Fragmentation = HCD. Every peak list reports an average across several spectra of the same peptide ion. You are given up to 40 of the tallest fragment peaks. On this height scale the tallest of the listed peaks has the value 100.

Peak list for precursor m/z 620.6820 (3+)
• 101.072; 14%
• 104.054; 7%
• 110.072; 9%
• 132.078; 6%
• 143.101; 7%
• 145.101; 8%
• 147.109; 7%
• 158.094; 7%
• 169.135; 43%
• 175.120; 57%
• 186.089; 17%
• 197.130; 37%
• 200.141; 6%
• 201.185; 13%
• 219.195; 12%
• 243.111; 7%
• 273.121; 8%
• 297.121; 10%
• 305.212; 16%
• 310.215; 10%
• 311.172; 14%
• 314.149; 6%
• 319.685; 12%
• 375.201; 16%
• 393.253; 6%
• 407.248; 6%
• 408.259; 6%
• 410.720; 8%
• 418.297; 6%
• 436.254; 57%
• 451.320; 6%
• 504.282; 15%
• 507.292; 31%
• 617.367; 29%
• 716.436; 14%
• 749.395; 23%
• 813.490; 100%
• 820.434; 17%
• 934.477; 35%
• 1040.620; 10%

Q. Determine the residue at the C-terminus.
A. Arginine [R].

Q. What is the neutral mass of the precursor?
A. (m/z − 1.00728) × 3 = 1859.024 Da.

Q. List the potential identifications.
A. [iTRAQ8plex]-MANQANIPVITLDR, secure

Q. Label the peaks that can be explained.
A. 101.072 imm. Q, 104.054 imm. M, 158.094 y1-NH3, 169.135 internal PV-CO, 175.120 y1, 186.089 internal AN, 197.130 internal PV, 243.111 internal NQ, 273.121 y2-NH3, 305.212 tag ion, 310.215 internal IPV, 314.149 internal ANQ, 407.248 y7 2+, 408.259 a1, 436.254 b1, 504.282 y4, 507.292 b2, 617.367 y5, 716.436 y6, 749.395 b4, 813.490 y7, 820.434 b5, 934.477 b6, 1040.620 y9